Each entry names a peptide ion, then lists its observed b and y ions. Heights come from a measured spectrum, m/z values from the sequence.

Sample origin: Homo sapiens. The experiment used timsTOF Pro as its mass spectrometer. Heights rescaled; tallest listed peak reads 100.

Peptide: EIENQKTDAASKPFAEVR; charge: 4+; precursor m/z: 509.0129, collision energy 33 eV
474.267	51	y4
621.336	78	y5
710.383	76	y13++
718.388	100	y6
846.483	88	y7
933.515	28	y8

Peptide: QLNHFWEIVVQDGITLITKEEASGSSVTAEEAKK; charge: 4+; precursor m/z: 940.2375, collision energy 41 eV
475.287	59	y4
478.225	51	b7++
534.767	47	b8++
553.788	52	y11++
584.301	51	b9++
597.304	38	y12++
604.330	32	y5
776.415	29	y7
783.889	78	b13++
826.399	6	b6
875.483	47	y8
932.979	46	y18++
955.442	36	b7
1040.044	100	y20++
1068.526	29	b8
1096.586	46	y21++
1106.569	15	y11
1125.097	32	y22++
1182.611	38	y23++
1183.131	30	b20++
1246.640	32	y24++
1247.652	57	b21++
1266.663	34	b10
1296.174	30	y25++
1701.875	5	y31++

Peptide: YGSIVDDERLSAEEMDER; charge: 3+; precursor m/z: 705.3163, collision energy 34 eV
304.162	54	y2
308.124	41	b3
340.139	100	y5++
635.304	46	b6
679.272	59	y5
682.809	59	y11++
740.323	49	y12++
797.836	71	y13++
847.370	68	y14++
848.380	65	b15++
903.912	60	y15++
905.894	46	b16++
947.428	94	y16++
966.383	52	y8
975.939	61	y17++

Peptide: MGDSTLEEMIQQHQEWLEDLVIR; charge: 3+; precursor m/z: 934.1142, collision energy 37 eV
391.128	71	b4
500.355	63	y4
744.425	75	y6
783.407	88	y12++
879.377	100	b15++
972.417	67	b16++
1034.020	71	y16++
1098.541	37	y17++
1107.470	79	b10
1155.083	59	y18++

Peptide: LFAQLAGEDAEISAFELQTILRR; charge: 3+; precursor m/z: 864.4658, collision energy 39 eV
332.197	79	b3
460.255	100	b4
644.377	65	b6
701.398	35	b7
723.925	84	y12++
823.965	30	y14++
881.478	60	y15++
945.468	69	b9
946.000	75	y16++
974.510	84	y17++
1010.029	97	y18++
1066.571	88	y19++
1130.600	73	y20++
1166.119	51	y21++

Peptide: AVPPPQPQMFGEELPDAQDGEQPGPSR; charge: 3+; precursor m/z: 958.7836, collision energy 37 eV
513.278	90	y5
590.330	100	b6
641.337	39	y6
677.305	70	y13++
770.379	56	y7
827.401	68	y8
942.428	60	y9
946.482	71	b9
1070.486	44	y10
1143.011	92	y21++
1279.614	48	b12
1304.093	9	y24++
1352.619	40	y25++
1353.603	57	y13
1521.741	49	b14

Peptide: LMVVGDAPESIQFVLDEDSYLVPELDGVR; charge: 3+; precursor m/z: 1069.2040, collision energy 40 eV
446.236	56	y4
686.354	66	b7
688.362	84	y6
785.415	88	y7
884.484	34	y8
997.568	53	y9
999.482	68	b10
1047.523	48	y18++
1112.566	100	b11
1212.102	70	y21++
1362.690	64	y12
1486.761	71	b14

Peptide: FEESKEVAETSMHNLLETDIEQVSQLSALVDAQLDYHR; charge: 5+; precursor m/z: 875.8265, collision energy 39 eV
493.193	39	b4
590.268	95	y4
621.288	38	b5
650.836	6	y11++
703.352	53	y5
750.330	48	b6
750.894	100	y13++
814.923	32	y14++
831.411	34	y6
858.439	55	y15++
902.448	23	y7
907.973	36	y16++
920.436	37	b8
923.438	88	b16++
987.959	51	b17++
1017.475	23	y8
1049.479	66	b9
1095.997	47	b19++
1116.543	16	y9
1152.539	43	b20++
1229.627	37	y10